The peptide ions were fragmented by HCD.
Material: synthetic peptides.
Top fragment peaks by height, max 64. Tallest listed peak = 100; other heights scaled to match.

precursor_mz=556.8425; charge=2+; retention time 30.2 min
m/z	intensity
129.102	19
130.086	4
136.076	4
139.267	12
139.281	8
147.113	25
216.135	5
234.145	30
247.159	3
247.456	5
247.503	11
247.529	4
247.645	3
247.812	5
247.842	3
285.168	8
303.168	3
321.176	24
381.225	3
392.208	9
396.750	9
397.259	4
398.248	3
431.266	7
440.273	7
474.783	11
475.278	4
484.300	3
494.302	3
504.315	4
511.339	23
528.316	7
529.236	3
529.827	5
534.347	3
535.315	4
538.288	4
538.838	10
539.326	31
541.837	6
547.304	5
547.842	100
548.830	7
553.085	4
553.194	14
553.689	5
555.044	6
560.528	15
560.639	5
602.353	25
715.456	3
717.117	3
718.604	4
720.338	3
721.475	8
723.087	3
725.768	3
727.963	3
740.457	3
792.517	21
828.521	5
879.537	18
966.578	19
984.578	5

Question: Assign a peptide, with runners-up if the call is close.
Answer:
1) GARLLPLASSK (very strong, 99%)

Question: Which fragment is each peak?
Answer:
* 547.842 = prec-H2O(2+)
* 234.145 = y2
* 602.353 = y6
* 147.113 = y1
* 321.176 = y3
* 511.339 = b5
* 792.517 = b8
* 966.578 = b10
* 129.102 = y1-H2O
* 879.537 = b9
* 474.783 = b10-H2O(2+)
* 392.208 = y4
* 285.168 = b3
* 721.475 = b7
* 431.266 = b9-H2O(2+)
* 440.273 = b9(2+)
* 216.135 = y2-H2O
* 828.521 = y8
* 475.278 = b10-NH3(2+)
* 130.086 = y1-NH3
* 494.302 = b5-NH3
* 381.225 = b4-NH3
* 303.168 = y3-H2O
* 398.248 = b4
* 484.300 = y9-NH3(2+)

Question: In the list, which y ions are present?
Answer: y1, y2, y3, y4, y6 and y8.

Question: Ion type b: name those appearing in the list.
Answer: b3, b4, b5, b7, b8, b9 and b10.